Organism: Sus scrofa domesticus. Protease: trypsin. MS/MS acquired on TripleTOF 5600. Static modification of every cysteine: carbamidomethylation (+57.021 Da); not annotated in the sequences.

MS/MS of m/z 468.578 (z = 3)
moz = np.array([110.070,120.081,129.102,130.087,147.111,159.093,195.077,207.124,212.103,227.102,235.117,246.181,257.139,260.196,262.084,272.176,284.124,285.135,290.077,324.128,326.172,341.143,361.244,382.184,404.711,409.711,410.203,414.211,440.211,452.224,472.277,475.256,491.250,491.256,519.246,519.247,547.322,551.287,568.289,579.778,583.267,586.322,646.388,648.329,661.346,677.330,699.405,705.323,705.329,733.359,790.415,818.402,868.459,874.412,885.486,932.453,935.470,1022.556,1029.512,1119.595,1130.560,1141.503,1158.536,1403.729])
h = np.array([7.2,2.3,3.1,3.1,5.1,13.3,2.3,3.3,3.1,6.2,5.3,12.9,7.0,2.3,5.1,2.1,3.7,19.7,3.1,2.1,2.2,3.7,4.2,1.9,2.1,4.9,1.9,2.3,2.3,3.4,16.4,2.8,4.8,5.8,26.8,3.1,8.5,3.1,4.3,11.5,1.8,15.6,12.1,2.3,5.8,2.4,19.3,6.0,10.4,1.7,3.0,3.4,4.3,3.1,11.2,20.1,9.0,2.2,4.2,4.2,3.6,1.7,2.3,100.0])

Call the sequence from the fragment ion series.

Taking the precursor at m/z 468.578 with its charge of 3+, we get a neutral mass of 1402.712 Da.

The y ladder begins at 19.018 (water plus a proton) and is read from the C-terminus:
y1 147.111: +128.093 = K
y2 246.181: +99.070 = V
y4 472.277: +226.096 = perhaps E + P (order unknown)
y5 586.322: +114.045 = N
y6 699.405: +113.083 = L/I
y7 885.486: +186.081 = W
y8 1022.556: +137.070 = H
y9 1119.595: +97.039 = P
End of the y ladder to MH+: 284.12 = perhaps F + H (order unknown)

b ladder as read from the N-terminus, with a proton (1.007) as the base:
b2 285.135: +284.128 = perhaps F + H (order unknown)
b3 382.184: +97.049 = P
b4 519.246: +137.062 = H
b5 705.323: +186.077 = W
b6 818.402: +113.079 = L/I
b7 932.453: +114.051 = N
b8 1029.512: +97.059 = P
b9 1158.536: +129.024 = E
Gap between the last b ion and the whole peptide (MH+, less water): 227.17 = perhaps K + V (order unknown)

Result: [284.128 Da]PHWLNPEVK, incomplete where a mass is shown. L = Leu or Ile.

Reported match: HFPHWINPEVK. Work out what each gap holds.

284.128: HF, 284.127 by calculation
The whole peptide comes to 1402.715 Da, against 1402.712 measured.

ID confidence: near certain
Peaks accounted for:
110.07: H immonium
120.08: F immonium
129.10: y1-H2O
130.09: y1-NH3
147.11: y1
159.09: W immonium
207.12: internal-PH-CO
212.10: internal-NP
227.10: internal-PE
235.12: internal-PH
246.18: y2
257.14: a2
285.14: b2
326.17: internal-PEV
341.14: internal-NPE
382.18: b3
409.71: b6^2
414.21: internal-WIN
440.21: internal-NPEV
472.28: y4
491.25: a4
519.25: b4
551.29: y9-H2O^2
579.78: b9^2
586.32: y5
648.33: internal-PHWIN
677.33: a5
699.41: y6
705.32: b5
790.42: a6
818.40: b6
868.46: y7-NH3
885.49: y7
932.45: b7
1022.56: y8
1029.51: b8
1119.60: y9
1130.56: a9
1141.50: b9-NH3
1158.54: b9
1403.73: parent